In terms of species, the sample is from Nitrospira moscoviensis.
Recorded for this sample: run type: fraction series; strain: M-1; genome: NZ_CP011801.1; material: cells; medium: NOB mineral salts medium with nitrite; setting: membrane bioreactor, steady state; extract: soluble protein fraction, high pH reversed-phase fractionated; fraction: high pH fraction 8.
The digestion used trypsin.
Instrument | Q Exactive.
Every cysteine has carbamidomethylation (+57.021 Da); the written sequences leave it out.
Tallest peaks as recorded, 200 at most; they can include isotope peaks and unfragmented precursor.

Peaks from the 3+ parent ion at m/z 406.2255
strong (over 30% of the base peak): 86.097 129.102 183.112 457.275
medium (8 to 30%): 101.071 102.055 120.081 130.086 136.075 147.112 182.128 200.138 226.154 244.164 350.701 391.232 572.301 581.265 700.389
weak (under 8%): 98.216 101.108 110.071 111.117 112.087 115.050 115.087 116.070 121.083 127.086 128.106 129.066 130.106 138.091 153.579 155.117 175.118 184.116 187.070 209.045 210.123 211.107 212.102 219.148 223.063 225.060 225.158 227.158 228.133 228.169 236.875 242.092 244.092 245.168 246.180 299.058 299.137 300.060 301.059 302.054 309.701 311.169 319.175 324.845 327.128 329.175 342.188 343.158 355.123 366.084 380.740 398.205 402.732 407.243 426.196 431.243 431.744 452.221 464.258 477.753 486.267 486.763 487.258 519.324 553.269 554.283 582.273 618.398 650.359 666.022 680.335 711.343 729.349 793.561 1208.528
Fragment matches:
147.112  y1 +K
244.164  y2 +P
391.232  y3 +F
519.324  y4 +K
618.398  y5 +V
309.701  y5++
402.732  y7++ +GE
431.243  y8++ +G
228.133  b2 +QV
487.258  b9++
129.102  y1-H2O
130.086  y1-NH3
226.154  y2-H2O
486.267  y9-H2O++
486.763  y9-NH3++
210.123  b2-H2O
211.107  b2-NH3
452.221  b5-H2O
581.265  b6-H2O
680.335  b7-H2O
101.071  a1
200.138  a2
244.092  int GGE
343.158  int GGEV
101.108  immonium K
102.055  immonium E
120.081  immonium F
121.083  immonium F 13C
130.106  y1-H2O 13C
245.168  y2 13C
431.744  y8++ 13C
582.273  b6-H2O 13C
Ranking:
1. QVQGGEVKFPK, 0.99
Modified residues: none | Chemical formula: C55H89N15O16 | Precursor mass error: -5.3 ppm | Intensity explained: 47% | Protein: Bifunctional purine biosynthesis protein PurH (purH, A0A0K2GBZ2) | Organism: Nitrospira moscoviensis | Neutral mass: 1215.655 Da